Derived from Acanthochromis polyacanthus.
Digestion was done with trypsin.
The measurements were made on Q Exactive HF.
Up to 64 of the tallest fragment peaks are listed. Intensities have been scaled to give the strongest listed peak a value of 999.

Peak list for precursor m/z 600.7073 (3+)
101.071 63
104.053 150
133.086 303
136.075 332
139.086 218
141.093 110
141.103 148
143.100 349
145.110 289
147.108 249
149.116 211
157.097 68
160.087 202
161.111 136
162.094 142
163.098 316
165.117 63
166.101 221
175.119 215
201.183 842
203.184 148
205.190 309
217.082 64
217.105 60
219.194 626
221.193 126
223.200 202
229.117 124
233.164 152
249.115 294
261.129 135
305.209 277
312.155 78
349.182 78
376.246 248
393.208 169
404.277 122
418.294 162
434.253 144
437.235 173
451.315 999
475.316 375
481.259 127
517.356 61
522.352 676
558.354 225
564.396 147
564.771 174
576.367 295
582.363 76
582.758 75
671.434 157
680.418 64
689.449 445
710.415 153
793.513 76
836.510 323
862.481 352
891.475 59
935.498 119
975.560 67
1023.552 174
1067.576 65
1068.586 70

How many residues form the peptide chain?
It contains 11 residues.

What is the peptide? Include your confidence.
#1 (+304.21)-AVTLFLDTLAK(+304.21) (prob. 99%)

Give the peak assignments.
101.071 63 unknown
104.053 150 unknown
133.086 303 unknown
136.075 332 unknown
139.086 218 unknown
141.093 110 unknown
141.103 148 unknown
143.100 349 unknown
145.110 289 unknown
147.108 249 unknown
149.116 211 unknown
157.097 68 unknown
160.087 202 unknown
161.111 136 unknown
162.094 142 unknown
163.098 316 unknown
165.117 63 unknown
166.101 221 unknown
175.119 215 unknown
201.183 842 unknown
203.184 148 unknown
205.190 309 unknown
217.082 64 unknown
217.105 60 unknown
219.194 626 unknown
221.193 126 unknown
223.200 202 unknown
229.117 124 unknown
233.164 152 unknown
249.115 294 unknown
261.129 135 unknown
305.209 277 whole tag
312.155 78 unknown
349.182 78 unknown
376.246 248 b1
393.208 169 unknown
404.277 122 unknown
418.294 162 unknown
434.253 144 unknown
437.235 173 unknown
451.315 999 y1
475.316 375 b2
481.259 127 unknown
517.356 61 unknown
522.352 676 y2
558.354 225 b3-H2O
564.396 147 unknown
564.771 174 unknown
576.367 295 b3
582.363 76 unknown
582.758 75 unknown
671.434 157 b4-H2O
680.418 64 unknown
689.449 445 b4
710.415 153 unknown
793.513 76 unknown
836.510 323 b5
862.481 352 unknown
891.475 59 unknown
935.498 119 unknown
975.560 67 unknown
1023.552 174 unknown
1067.576 65 unknown
1068.586 70 unknown

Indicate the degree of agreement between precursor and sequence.
The error is -1.0 ppm relative to the theoretical m/z of 600.7079.

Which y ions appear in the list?
y1 and y2.

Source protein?
DENN/MADD domain containing 4B (A0A3Q1FR71), residues 1486 to 1496; the same sequence is also encoded elsewhere (other genes: 1).

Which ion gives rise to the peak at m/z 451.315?
The ion observed at m/z 451.315 is y1. It represents the last residue (K), charge 1+.